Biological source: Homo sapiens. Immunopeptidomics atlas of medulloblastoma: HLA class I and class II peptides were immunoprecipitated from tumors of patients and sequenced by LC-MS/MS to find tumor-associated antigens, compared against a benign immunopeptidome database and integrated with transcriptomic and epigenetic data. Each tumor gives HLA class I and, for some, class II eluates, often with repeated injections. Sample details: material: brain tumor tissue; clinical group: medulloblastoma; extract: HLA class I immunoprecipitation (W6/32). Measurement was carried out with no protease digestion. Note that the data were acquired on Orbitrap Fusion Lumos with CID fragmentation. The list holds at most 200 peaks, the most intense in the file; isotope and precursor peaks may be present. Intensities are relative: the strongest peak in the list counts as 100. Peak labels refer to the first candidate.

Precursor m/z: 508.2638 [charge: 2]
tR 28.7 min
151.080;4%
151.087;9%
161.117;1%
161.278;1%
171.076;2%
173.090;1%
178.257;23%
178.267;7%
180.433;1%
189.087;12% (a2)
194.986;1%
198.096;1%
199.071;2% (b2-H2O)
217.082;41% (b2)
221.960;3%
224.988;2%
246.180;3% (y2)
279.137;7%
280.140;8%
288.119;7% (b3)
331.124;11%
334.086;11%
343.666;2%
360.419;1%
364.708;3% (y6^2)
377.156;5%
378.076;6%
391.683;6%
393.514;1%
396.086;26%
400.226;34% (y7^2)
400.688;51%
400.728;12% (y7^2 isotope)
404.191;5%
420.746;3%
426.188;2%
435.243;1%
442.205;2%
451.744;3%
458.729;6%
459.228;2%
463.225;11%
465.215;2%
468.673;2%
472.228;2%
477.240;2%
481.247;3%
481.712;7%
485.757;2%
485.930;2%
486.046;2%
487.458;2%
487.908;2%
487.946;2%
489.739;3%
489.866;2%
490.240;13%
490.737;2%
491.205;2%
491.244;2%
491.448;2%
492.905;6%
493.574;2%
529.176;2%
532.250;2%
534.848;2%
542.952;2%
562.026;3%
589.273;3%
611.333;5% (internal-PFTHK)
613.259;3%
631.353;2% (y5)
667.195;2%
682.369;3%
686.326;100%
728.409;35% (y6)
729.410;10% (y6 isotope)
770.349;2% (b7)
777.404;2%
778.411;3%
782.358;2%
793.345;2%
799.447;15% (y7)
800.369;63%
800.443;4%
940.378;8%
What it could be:
- SEAPFTHKV: high, 99%
Modified residues: none | Elemental formula: C46H70N12O14 | Calculated monoisotopic mass: 1014.5134 Da | Share of listed intensity explained: 27% | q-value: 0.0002 | Taxon: Homo sapiens | Measured neutral mass: 1014.513 Da
Apparently also in the isolation window: SENPGQTHF [z=2] - b3 at 331.12, y3 at 404.19, y4 at 532.25, y5 at 589.27, b6 at 613.26, y6 at 686.33, y7 at 800.37